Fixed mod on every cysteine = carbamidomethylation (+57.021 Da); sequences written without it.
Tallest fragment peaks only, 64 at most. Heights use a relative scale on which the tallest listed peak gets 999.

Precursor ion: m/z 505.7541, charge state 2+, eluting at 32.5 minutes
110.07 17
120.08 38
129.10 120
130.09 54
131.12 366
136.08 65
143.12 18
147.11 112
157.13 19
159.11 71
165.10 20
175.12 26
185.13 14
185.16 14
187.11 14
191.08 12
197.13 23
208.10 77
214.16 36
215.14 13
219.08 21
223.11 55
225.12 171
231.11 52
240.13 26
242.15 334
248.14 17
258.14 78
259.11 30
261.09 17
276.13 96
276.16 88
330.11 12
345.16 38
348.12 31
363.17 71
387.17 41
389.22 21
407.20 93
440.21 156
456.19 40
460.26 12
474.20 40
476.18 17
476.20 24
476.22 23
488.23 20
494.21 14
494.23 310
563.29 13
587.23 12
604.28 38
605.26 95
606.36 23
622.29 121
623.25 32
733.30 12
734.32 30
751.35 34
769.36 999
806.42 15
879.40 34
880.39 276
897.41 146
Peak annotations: y1 +K = 147.11, y2 +E = 276.16, y3 +M = 407.20, y4 +S = 494.23, y5 +Q = 622.29, y6 +F = 769.36, y7 +Q = 897.41, b2 +LQ = 242.15, b3 +F = 389.22, y1-H2O = 129.10, y1-NH3 = 130.09, y2-H2O = 258.14, y4-H2O = 476.22, y5-H2O = 604.28, y5-NH3 = 605.26, y6-H2O = 751.35, y7-H2O = 879.40, y7-NH3 = 880.39, y7-H2O²⁺ = 440.21, b2-NH3 = 225.12, a2 = 214.16, SM-CO internal = 191.08, SM internal = 219.08, QF-CO internal = 248.14, ME internal = 261.09, QF internal = 276.13, SME-H2O internal = 330.11, FQS-H2O internal = 345.16, SME internal = 348.12, FQS internal = 363.17, QSME internal = 476.18, FQSM internal = 494.21, F immonium = 120.08
Match: LQFQSMEK [99%]
Calculated mass: 1009.4903 Da
Cleavages seen: 7 of 7
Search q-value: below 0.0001
Measured neutral mass: 1009.494 Da
Order taken from the database: none

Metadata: Species in the dataset: Sulfurospirillum multivorans and Sulfurospirillum cavolei NBRC 109482. Conditions of this sample: material: cells; extract: crude extract, short SDS gel cleanup. The peptides result from digestion with trypsin. Acquisition details: instrument Orbitrap Fusion, fragmentation HCD.